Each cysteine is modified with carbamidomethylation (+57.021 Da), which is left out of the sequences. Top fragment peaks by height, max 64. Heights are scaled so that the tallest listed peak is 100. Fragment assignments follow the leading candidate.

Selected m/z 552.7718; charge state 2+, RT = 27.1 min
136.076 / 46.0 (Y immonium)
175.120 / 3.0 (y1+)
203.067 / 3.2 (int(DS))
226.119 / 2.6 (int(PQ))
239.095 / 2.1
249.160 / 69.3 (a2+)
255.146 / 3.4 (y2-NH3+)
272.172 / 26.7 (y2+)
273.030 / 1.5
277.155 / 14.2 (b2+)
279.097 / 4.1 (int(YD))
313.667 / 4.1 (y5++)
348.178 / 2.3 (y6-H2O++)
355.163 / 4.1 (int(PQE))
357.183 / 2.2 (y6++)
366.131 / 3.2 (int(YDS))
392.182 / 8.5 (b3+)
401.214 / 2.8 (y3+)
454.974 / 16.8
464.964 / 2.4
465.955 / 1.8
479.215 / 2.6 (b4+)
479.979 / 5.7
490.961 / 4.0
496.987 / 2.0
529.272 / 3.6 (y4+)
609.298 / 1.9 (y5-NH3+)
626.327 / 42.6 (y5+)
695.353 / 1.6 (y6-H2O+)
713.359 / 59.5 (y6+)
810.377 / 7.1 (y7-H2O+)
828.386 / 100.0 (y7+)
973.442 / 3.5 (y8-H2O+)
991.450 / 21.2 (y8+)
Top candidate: LYDSPQEPR
Estimated confidence: 0.99
Modifications: none
Elemental formula: C48H73N13O17
Precursor error: +3.9 ppm
Source protein: Docking protein 2 (DOK2, O60496)
Position in protein: 356-364
Neutral mass: 1103.529 Da

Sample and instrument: Sample source (organism): Homo sapiens. Which fragmentation method? HCD.